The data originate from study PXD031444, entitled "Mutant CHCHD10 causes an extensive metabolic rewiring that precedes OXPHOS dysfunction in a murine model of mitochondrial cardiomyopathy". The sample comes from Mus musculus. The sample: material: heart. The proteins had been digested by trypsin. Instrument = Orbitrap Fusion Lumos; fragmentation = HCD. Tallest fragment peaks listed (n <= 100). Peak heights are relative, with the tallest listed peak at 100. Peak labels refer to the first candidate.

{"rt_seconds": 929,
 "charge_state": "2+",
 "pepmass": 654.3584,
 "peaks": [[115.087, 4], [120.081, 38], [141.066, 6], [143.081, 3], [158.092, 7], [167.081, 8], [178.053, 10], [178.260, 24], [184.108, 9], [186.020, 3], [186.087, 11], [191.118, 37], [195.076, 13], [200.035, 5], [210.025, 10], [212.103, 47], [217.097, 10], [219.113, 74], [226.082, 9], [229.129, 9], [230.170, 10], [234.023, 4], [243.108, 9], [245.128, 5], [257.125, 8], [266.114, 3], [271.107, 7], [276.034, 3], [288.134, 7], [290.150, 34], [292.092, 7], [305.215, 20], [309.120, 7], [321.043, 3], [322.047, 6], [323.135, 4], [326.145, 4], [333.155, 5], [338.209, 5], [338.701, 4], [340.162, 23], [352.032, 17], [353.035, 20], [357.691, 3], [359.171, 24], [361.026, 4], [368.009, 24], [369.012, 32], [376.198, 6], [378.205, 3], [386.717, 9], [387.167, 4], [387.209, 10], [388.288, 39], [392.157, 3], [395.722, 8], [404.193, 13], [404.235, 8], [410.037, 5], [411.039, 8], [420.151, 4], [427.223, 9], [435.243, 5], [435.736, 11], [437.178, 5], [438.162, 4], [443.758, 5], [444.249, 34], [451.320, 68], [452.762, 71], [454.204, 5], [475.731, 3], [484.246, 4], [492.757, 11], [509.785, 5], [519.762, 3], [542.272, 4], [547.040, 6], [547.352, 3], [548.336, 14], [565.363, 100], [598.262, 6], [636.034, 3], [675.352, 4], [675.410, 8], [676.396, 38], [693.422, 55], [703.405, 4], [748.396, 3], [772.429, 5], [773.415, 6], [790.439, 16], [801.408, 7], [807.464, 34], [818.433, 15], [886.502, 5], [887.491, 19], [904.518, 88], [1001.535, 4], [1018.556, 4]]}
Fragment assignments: y1+ at 451.32, y2+ at 565.36, y3+ at 693.42, y4+ at 807.46, y4++ at 404.24, y5+ at 904.52, y5++ at 452.76, y6+ at 1018.56, y6++ at 509.79, b2+ at 219.11, b3+ at 290.15, b4+ at 404.19, y2-H2O+ at 547.35, y2-NH3+ at 548.34, y3-H2O+ at 675.41, y3-NH3+ at 676.40, y4-NH3+ at 790.44, y4-NH3++ at 395.72, y5-NH3+ at 887.49, y5-NH3++ at 444.25, y6-NH3+ at 1001.54, b4-NH3+ at 387.17, b6-NH3+ at 598.26, a2+ at 191.12, a4+ at 376.20, int AA-CO at 115.09, int AA at 143.08, int AN-CO at 158.09, int NP-CO at 184.11, int AN at 186.09, int NP at 212.10, int NQ at 243.11, int AAN at 257.13, int NPN at 326.15, int PNQ at 340.16, int NPNQ at 454.20, F immonium at 120.08, tag ion at 305.22
Rank 1: FAANPNQNK(tmtpro)
Conf.: almost certain
Also possible: none in contention
Modified residues: a TMTpro tag on K9 | Calculated monoisotopic mass: 1306.6954 Da | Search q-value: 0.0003 | Species: Mus musculus | Neutral mass: 1306.702 Da | Order not shown by the fragments: F1-A2